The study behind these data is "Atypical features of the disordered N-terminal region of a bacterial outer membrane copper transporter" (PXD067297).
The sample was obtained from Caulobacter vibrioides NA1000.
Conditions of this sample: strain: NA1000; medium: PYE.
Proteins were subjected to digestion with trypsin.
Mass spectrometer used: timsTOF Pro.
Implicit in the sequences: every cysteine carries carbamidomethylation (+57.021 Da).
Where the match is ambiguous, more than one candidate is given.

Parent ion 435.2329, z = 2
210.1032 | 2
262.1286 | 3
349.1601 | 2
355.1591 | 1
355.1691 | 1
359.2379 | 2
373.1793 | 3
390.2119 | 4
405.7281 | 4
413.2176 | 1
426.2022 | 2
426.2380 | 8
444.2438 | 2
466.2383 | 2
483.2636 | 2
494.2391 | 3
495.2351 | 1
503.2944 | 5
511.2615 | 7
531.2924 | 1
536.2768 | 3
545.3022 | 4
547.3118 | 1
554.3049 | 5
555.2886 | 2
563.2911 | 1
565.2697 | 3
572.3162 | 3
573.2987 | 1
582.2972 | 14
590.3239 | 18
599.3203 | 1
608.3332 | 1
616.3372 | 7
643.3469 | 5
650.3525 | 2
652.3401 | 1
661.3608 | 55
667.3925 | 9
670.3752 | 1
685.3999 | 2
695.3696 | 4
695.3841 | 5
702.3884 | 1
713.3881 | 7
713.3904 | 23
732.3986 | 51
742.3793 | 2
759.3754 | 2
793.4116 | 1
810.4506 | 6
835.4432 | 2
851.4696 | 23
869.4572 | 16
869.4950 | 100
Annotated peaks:
ion	m/z
y7	661.3608
y8	732.3986
y6	590.3239
prec	869.4572
y7-H2O	643.3469
y5	503.2944
y4	390.2119
y4-NH3	373.1793
b3-H2O	262.1286
y6-H2O	572.3162
b4-H2O	349.1601
y6-NH3	573.2987
b6-H2O	563.2911
Top hit: HAASLTGGR
Match confidence: firm
Modifications: none
Formula: C35H60N14O12
Theoretical neutral mass: 868.4515 Da
Precursor mass error: -0.3 ppm
Explained intensity: 38%
Backbone bonds with an ion: 5 of 8
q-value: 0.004
Organism: Caulobacter vibrioides
Observed mass: 868.451 Da
Order not fixed by the main ion series: T6-R9